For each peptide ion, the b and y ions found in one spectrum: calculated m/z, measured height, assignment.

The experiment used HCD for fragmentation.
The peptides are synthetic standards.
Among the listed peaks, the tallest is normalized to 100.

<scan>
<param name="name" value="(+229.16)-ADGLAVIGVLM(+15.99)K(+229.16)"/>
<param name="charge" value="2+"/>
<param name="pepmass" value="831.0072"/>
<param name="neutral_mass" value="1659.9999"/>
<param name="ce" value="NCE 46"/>
<MZ>301.207 376.276 416.234 473.256 523.311 586.340 657.377 756.445 869.529 926.551 1025.619 1138.703</MZ>
<RelativeIntensity>17 23 57 45 1 65 100 48 12 19 5 1</RelativeIntensity>
<label>"b1" "y1" "b2" "b3" "y2" "b4" "b5" "b6" "b7" "b8" "b9" "b10"</label>
</scan>

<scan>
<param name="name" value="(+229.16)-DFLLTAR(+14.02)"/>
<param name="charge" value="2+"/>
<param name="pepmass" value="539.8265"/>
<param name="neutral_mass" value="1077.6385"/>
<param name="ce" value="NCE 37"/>
<MZ>189.135 260.172 345.197 361.219 474.303 492.266 587.388 605.350 718.434 734.456 819.481 890.518</MZ>
<RelativeIntensity>100 7 40 6 9 26 8 41 26 23 16 6</RelativeIntensity>
<label>"y1" "y2" "b1" "y3" "y4" "b2" "y5" "b3" "b4" "y6" "b5" "b6"</label>
</scan>

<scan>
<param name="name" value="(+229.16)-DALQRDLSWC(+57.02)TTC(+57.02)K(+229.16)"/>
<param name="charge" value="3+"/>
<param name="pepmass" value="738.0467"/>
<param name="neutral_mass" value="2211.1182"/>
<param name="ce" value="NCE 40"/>
<MZ>268.657 319.181 345.197 376.276 407.243 416.234 449.720 464.756 521.298 529.318 536.306 564.814 637.354 657.377 657.854 778.382 788.393 813.478 838.917 842.411 898.432 898.953 918.932 928.505 934.471 1041.589 1084.512 1128.621 1171.544 1284.628 1314.700 1399.655 1474.731</MZ>
<RelativeIntensity>2 2 99 100 14 78 2 82 10 93 89 19 83 58 14 7 11 7 7 7 83 6 6 31 61 6 34 16 31 13 8 12 2</RelativeIntensity>
<label>"y2++" "y3++" "b1" "y1" "b5++" "b2" "y5++" "b6++" "b7++" "b3" "y2" "b8++" "y3" "b4" "b9++" "y10++" "b11++" "b5" "b12++" "y11++" "y5" "y12++" "b13++" "b6" "y13++" "b7" "y6" "b8" "y7" "y8" "b9" "y9" "b10"</label>
</scan>

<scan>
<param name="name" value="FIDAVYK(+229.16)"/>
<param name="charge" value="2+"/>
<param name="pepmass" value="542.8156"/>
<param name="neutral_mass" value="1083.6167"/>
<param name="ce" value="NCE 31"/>
<MZ>261.160 376.187 376.276 447.224 539.339 546.292 638.407 709.445 824.472</MZ>
<RelativeIntensity>14 27 26 12 100 1 29 20 62</RelativeIntensity>
<label>"b2" "b3" "y1" "b4" "y2" "b5" "y3" "y4" "y5"</label>
</scan>

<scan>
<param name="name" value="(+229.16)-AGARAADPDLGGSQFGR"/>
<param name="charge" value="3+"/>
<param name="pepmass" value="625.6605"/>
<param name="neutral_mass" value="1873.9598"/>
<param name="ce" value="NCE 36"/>
<MZ>120.081 175.119 293.187 364.224 421.738 429.266 527.778 584.320 641.341 651.321 684.857 708.342 748.886 821.426 822.421 842.468 936.453 1033.506</MZ>
<RelativeIntensity>1 3 3 2 100 1 10 1 2 1 1 5 2 14 5 2 1 31</RelativeIntensity>
<label>"imm(F)" "y1" "b4++" "b6++" "b7++" "b3" "b9++" "b10++" "b12++" "y6" "b13++" "y7" "b14++" "y8" "b15++" "b7" "y9" "y10"</label>
</scan>

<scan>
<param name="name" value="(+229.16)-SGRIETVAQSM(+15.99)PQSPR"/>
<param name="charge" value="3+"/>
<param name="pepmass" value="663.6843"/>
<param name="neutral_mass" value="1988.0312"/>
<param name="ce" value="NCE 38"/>
<MZ>175.119 265.666 272.172 292.661 386.729 437.253 486.787 522.306 584.315 586.335 629.851 703.369</MZ>
<RelativeIntensity>17 33 33 17 50 33 33 67 100 83 100 33</RelativeIntensity>
<label>"y1" "b3++" "y2" "y5++" "b5++" "b6++" "b7++" "b8++" "y5" "b9++" "b10++" "b11++"</label>
</scan>

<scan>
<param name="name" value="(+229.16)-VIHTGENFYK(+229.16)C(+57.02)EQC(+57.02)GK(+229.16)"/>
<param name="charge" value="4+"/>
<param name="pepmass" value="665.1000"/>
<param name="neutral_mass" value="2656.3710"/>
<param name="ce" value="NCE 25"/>
<MZ>340.718 433.297 433.750 490.772 549.980 564.306 579.382 593.328 646.338 684.362 689.024 693.673 721.386 765.894 839.428 896.450 989.482</MZ>
<RelativeIntensity>25 50 50 50 25 50 50 50 50 50 50 25 25 100 25 50 25</RelativeIntensity>
<label>"b4++" "y2" "b6++" "b7++" "b10+++" "b8++" "b3" "y3" "b12+++" "y7++" "b13+++" "y13+++" "y4" "y8++" "y9++" "y10++" "y12++"</label>
</scan>

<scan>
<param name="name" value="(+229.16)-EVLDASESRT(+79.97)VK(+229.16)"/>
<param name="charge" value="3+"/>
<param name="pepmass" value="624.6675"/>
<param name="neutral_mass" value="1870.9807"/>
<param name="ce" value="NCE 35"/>
<MZ>359.213 376.276 406.733 450.249 458.281 475.344 558.287 571.365 593.805 608.822 686.392 699.329 707.861 757.429 844.461 973.504 1060.536</MZ>
<RelativeIntensity>26 61 4 39 20 46 4 14 59 27 100 6 5 15 12 22 3</RelativeIntensity>
<label>"b1" "y1" "y4++" "y5++" "b2" "y2" "y7++" "b3" "y8++" "b9++" "b4" "b10++" "y10++" "b5" "b6" "b7" "b8"</label>
</scan>

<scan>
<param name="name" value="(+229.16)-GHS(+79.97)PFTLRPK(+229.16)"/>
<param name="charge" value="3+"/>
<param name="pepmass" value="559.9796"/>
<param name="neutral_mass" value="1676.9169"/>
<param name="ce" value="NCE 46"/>
<MZ>212.629 237.168 287.192 371.760 376.276 422.284 424.251 473.328 544.345 629.430 843.561 1087.682</MZ>
<RelativeIntensity>6 4 44 4 64 3 25 100 9 2 2 5</RelativeIntensity>
<label>"b2++" "y2++" "b1" "y4++" "y1" "y5++" "b2" "y2" "y7++" "y3" "y5" "y7"</label>
</scan>

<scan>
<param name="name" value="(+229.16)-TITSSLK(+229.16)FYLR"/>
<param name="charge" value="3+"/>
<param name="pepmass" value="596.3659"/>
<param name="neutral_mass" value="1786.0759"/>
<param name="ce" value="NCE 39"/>
<MZ>175.119 288.203 331.218 444.302 451.266 545.350 578.358 595.381 598.335 621.874 632.382 668.916 672.398 719.414 728.940 750.447 806.989 832.498 1242.741 1343.788</MZ>
<RelativeIntensity>88 6 31 18 6 13 9 100 10 16 9 64 27 16 39 50 45 5 6 6</RelativeIntensity>
<label>"y1" "y2" "b1" "b2" "y3" "b3" "y7++" "b7++" "y4" "y8++" "b4" "b8++" "y9++" "b5" "y10++" "b9++" "b10++" "b6" "y8" "y9"</label>
</scan>

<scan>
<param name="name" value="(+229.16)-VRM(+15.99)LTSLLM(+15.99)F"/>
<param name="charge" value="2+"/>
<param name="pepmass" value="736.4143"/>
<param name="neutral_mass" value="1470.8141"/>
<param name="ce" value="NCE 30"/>
<MZ>166.086 313.122 329.239 423.757 426.206 467.273 485.340 523.815 539.290 580.357 626.322 632.375 653.875 745.459 846.507 933.539 1046.623 1159.707</MZ>
<RelativeIntensity>11 75 5 4 14 12 4 51 2 100 2 2 70 3 3 3 13 16</RelativeIntensity>
<label>"y1" "y2" "b1" "b5++" "y3" "b6++" "b2" "b7++" "y4" "b8++" "y5" "b3" "b9++" "b4" "b5" "b6" "b7" "b8"</label>
</scan>

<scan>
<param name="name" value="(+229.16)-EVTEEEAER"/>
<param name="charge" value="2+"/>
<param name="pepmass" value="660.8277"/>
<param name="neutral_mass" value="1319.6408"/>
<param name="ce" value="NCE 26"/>
<MZ>175.119 359.213 375.199 458.281 504.241 633.284 688.371 817.414 863.374 946.457 962.443 1017.494 1146.536</MZ>
<RelativeIntensity>100 42 77 16 48 49 53 82 14 84 55 12 87</RelativeIntensity>
<label>"y1" "b1" "y3" "b2" "y4" "y5" "b4" "b5" "y7" "b6" "y8" "b7" "b8"</label>
</scan>

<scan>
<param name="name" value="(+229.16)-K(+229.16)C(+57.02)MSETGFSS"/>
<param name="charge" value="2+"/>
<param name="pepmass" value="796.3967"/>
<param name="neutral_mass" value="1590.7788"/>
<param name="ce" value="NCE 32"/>
<MZ>106.050 193.082 340.150 498.219 547.791 587.428 598.314 626.825 700.359 743.875 878.499 965.531 1094.574 1195.622 1252.643 1399.711</MZ>
<RelativeIntensity>2 12 2 2 42 7 45 100 87 61 4 2 7 3 4 1</RelativeIntensity>
<label>"y1" "y2" "y3" "y5" "b5++" "b1" "b6++" "b7++" "b8++" "b9++" "b3" "b4" "b5" "b6" "b7" "b8"</label>
</scan>

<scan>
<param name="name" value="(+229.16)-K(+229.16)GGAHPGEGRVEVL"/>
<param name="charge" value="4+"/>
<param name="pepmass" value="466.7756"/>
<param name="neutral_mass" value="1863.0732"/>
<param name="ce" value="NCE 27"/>
<MZ>132.102 231.170 303.861 355.219 386.758 398.233 455.287 478.264 545.311 578.333 672.404 772.508 801.446 858.468 955.521</MZ>
<RelativeIntensity>5 2 4 4 10 2 100 63 9 11 2 1 3 6 2</RelativeIntensity>
<label>"y1" "y2" "b5+++" "b7+++" "b4++" "b8+++" "b5++" "y9++" "b12+++" "b13+++" "y6" "b4" "y7" "y8" "y9"</label>
</scan>